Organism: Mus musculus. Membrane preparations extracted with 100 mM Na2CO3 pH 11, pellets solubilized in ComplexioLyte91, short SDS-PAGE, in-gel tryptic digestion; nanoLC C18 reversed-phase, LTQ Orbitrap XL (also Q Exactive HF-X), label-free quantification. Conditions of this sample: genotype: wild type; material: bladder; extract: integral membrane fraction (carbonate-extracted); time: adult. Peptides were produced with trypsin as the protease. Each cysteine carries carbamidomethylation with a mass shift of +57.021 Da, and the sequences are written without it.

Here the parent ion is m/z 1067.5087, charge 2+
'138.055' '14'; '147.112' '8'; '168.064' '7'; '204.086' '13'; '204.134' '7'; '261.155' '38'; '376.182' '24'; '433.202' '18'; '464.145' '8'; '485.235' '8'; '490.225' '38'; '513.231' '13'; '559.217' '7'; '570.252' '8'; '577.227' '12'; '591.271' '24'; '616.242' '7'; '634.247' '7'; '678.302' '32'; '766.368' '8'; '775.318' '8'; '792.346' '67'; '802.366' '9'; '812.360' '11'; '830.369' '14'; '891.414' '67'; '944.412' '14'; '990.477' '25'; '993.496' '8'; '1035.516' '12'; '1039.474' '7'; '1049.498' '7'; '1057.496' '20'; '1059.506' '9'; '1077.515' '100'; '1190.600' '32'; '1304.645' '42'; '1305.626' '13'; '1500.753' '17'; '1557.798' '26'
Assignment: LSGDGM(ox)GPVNISVVNSTGGN(deam)GGK
Est. probability: 99%
PTMs: oxidation on M6 and deamidation on N20
Chemical formula: C86H144N26O35S
Calculated mass: 2133.0008 Da
Error: +1.0 ppm
Intensity explained: 85%
Backbone bonds with an ion: 16 of 22
From protein: Keratin, type II cytoskeletal 7 (Krt7, Q9DCV7)
Peak labels: y_1 (147.112), y_2 (204.134), y_3 (261.155), y_4 (376.182), y_5 (433.202), y_6 (490.225), y_7 (591.271), y_8 (678.302), y_9 (792.346), y_10 (891.414), y_11 (990.477), y_12 (1077.515), y_13 (1190.600), y_14 (1304.645), y_16 (1500.753), b_6 (577.227), b_7 (634.247), b_9 (830.369), b_10 (944.412), b_11 (1057.496), y_9-NH3 (775.318), y_12-H2O (1059.506), b_6-CH4SO (513.231), b_6-H2O (559.217), b_7-CH4SO (570.252), b_7-H2O (616.242), b_9-CH4SO (766.368), b_9-H2O (812.360), b_11-CH4SO (993.496)